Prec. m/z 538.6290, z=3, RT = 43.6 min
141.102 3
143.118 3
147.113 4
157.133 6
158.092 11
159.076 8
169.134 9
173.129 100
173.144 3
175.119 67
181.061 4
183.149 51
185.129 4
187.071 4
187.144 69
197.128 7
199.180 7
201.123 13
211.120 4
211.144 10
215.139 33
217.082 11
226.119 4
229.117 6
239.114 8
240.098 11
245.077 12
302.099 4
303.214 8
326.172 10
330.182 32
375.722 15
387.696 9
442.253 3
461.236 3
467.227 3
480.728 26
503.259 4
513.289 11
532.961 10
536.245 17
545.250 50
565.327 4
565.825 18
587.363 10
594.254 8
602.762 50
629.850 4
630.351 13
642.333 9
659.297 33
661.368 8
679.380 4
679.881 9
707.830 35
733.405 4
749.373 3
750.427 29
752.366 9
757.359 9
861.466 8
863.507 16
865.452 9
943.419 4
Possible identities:
* QQVELRAQSLQSAR | fairly confident
Bonds covered: 5 of 13 | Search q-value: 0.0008 | Residues whose order the peaks leave open: L5-Q8, S9-A13
Peaks accounted for: 175.119: y1+, 661.368: y6+, 565.327: y10++, 629.850: y11++, 679.380: y12++, 158.092: y1-NH3+, 239.114: b2-H2O+, 240.098: b2-NH3+, 467.227: b4-H2O+, 532.961: p-NH3+++

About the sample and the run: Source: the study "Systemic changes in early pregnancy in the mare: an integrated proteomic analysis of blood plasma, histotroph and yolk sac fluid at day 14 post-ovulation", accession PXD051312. Sample organism: Equus caballus. Proteolysis: trypsin. Note that fragmentation was by HCD.